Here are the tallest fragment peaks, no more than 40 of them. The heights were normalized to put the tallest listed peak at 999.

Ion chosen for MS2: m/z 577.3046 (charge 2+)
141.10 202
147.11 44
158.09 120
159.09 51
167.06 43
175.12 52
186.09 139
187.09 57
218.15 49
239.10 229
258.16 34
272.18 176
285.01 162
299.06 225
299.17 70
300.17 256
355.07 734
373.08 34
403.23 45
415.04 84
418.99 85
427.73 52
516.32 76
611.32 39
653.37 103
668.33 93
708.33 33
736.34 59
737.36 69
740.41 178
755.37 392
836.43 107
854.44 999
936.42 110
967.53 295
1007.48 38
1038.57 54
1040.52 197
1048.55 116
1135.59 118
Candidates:
1. IWVSGPHTEK (confidence 0.99)
Elemental formula: C53H80N14O15; Theoretical neutral mass: 1152.5928 Da; Share of listed intensity explained: 40%; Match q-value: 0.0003; Protein: Pyrroline-5-carboxylate reductase (LOC113496805, A0A7E5VUL6); Location: 35-44; Species: Trichoplusia ni; Observed mass: 1152.595 Da; Residues whose order the peaks leave open: P6-E9
Fragment assignments:
147.11  y1
611.32  y5
668.33  y6
755.37  y7
854.44  y8
1040.52  y9
300.17  b2
737.36  y7-H2O
836.43  y8-H2O
272.18  a2
159.09  immonium W

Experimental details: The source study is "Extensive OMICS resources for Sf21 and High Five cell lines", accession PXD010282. Species in the dataset: Spodoptera frugiperda and Trichoplusia ni. Experimental condition: strain: High Five; material: cells; extract: tryptic peptides, high pH reversed-phase prefractionated; method: MaxQuant Andromeda peak list, HCD FTMS. Proteins were proteolysed with trypsin. Peaks come from MaxQuant's processed lists, in which most multiply charged fragments are given as 1+.